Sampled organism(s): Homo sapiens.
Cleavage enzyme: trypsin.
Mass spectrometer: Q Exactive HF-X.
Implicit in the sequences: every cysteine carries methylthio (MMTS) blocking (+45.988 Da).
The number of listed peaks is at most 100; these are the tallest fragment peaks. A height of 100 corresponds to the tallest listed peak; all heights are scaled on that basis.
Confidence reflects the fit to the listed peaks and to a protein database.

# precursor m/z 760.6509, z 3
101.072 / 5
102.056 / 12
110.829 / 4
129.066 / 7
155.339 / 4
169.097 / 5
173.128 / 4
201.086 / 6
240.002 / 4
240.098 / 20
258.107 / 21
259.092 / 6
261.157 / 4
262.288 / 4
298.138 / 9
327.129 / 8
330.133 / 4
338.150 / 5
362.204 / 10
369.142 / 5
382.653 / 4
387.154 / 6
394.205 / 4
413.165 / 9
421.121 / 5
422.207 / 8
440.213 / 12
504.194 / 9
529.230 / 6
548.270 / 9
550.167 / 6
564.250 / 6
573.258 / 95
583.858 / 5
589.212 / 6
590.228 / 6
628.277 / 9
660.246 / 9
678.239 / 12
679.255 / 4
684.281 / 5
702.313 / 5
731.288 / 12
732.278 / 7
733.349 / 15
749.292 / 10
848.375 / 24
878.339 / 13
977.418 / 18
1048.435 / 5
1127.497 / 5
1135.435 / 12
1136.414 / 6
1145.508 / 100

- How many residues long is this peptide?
  The peptide is 21 residues long.

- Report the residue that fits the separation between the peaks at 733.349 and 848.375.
  The residue matching the gap of 115.026 is aspartate (D), residue mass 115.027.

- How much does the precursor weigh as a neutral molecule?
  Using (m/z − 1.00728) × 3, the mass is 2278.931 Da.

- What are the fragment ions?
  imm. Q	101.072
a1	102.056
int PA	169.097
int AE	201.086
b2-H2O	240.098
b2	258.107
int EE	259.092
y2	261.157
int PAE	298.138
b3-H2O	327.129
y3	362.204
int EEQ-H2O	369.142
int EEQ	387.154
int PAED	413.165
int CAAE	421.121
b4-H2O	440.213
y5	548.270
y11-H2O 2+	564.250
y11 2+	573.258
b5-H2O	589.212
y12-H2O 2+	628.277
b6-H2O	660.246
b7-H2O	731.288
y7	733.349
b7	749.292
y8	848.375
b8	878.339
y9	977.418
y11-H2O	1127.497
b10	1135.435
y11	1145.508

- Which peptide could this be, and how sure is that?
  EQSICAAEEQPAEDGQGETNK
ID confidence: almost certain, 99%

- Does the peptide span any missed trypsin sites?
  There are none.

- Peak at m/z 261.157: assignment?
  m/z 261.157 = y2; the last 2 residues (NK), charge 1+.